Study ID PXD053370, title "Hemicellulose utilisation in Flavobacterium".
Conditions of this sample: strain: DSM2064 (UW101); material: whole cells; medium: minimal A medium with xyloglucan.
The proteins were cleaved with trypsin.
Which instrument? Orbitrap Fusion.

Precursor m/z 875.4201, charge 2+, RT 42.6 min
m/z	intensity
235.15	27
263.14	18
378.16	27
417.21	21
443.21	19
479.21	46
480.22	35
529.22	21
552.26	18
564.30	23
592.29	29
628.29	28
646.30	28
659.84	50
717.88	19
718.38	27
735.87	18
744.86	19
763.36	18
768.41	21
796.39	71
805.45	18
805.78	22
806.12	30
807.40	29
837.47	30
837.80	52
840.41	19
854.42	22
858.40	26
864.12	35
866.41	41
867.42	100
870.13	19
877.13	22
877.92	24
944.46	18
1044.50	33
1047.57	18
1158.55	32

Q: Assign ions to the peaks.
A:
552.26: y4
796.39: y6
1044.50: y8
1158.55: y9
263.14: b2
378.16: b3
479.21: b4
592.29: b5
807.40: b7
235.15: a2
564.30: a5
866.41: parent-18^2

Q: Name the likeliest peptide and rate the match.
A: YVDTLNTFPFFEEK
Estimated probability: 99%